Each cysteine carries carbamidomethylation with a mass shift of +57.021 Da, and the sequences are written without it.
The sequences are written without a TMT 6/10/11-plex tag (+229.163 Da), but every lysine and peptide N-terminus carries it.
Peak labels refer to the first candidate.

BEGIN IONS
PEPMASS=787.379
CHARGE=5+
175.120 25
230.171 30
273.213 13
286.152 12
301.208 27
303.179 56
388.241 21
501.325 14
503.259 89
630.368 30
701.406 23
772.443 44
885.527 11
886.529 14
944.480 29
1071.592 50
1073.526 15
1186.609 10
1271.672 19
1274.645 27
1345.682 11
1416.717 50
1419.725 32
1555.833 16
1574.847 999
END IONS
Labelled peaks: 230.17 [intact tag], 1345.68 [b11]
Best hit: EILGTAQSVGCNVDGRHPHDIIDDINSGAVECPAS (0.60); GEQVSQNGLPAEQGSPRMAETVDTSEMVNGATEQR (0.05)

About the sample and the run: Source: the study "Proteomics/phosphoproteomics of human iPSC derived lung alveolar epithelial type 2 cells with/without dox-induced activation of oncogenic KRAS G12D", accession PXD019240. The sample comes from Homo sapiens. The sample: strain: iPSC line with NKX2-1 GFP and SFTPC tdTomato reporters; material: iPSC-derived alveolar epithelial type 2 cells; genotype: doxycycline-inducible KRAS G12D in AAVS1; extract: whole proteome; tmt mix: doxycycline vs vehicle. Protease for the digest: trypsin. The instrument was Q Exactive HF-X. The software merged each recognised isotope cluster into one peak at charge 1.